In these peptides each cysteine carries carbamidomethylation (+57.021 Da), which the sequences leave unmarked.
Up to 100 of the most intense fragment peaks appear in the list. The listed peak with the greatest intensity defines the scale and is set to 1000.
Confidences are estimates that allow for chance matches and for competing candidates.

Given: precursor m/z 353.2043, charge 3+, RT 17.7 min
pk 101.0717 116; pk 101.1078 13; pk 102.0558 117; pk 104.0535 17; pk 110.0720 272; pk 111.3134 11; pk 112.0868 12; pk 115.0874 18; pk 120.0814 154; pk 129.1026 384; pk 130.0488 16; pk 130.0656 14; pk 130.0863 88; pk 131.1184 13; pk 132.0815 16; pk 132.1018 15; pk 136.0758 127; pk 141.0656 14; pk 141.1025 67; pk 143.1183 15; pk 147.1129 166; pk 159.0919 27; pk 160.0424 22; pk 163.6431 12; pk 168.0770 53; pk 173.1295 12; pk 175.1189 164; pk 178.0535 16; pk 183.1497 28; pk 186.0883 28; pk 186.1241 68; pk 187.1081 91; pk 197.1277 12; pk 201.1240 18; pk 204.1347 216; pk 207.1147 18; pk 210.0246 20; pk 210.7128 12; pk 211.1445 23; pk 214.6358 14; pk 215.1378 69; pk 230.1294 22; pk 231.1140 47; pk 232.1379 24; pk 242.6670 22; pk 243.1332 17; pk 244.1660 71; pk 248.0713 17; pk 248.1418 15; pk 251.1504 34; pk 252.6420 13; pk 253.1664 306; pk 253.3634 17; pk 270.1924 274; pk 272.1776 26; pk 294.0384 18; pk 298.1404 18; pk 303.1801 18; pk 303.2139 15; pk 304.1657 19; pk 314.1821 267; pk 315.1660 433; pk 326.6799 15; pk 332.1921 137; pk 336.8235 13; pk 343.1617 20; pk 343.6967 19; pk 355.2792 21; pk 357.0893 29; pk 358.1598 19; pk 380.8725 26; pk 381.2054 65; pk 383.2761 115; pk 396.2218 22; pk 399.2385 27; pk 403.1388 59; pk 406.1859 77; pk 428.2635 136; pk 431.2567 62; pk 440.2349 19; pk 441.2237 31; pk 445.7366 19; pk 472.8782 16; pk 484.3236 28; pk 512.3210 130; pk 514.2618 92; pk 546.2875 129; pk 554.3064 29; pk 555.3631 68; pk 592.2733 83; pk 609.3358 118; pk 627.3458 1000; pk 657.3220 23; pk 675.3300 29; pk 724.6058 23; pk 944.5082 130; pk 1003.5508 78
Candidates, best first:
1. LRIEDVQGK (99%)
Molecular formula: C45H80N14O15
Monoisotopic mass: 1056.5928 Da
Bond coverage: 8 of 8
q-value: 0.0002
Source protein: Small ribosomal subunit protein eS1 (ACA1_220040, L8GQT3)
Location: 87-95
Precursor neutral mass: 1056.591 Da
Stretches of unproven order: none
Peak identities: 147.11 = y1 | 204.13 = y2 | 332.19 = y3 | 431.26 = y4 | 546.29 = y5 | 675.33 = y6 | 944.51 = y8 | 270.19 = b2 | 383.28 = b3 | 512.32 = b4 | 627.35 = b5 | 129.10 = y1-H2O | 130.09 = y1-NH3 | 186.12 = y2-H2O | 187.11 = y2-NH3 | 314.18 = y3-H2O | 315.17 = y3-NH3 | 657.32 = y6-H2O | 253.17 = b2-NH3 | 609.34 = b5-H2O | 355.28 = a3 | 484.32 = a4 | 186.09 = int(QG) | 215.14 = int(IE-CO) | 243.13 = int(IE) | 343.16 = int(DVQ) | 358.16 = int(IED) | 514.26 = int(RIED) | 101.07 = Q immonium | 101.11 = K immonium | 102.06 = E immonium | 112.09 = R-NH3 immonium

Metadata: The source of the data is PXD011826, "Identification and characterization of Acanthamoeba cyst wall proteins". Sample organism: Acanthamoeba castellanii str. Neff. Experimental condition: strain: Neff; material: purified mature cyst walls. Protease used: trypsin.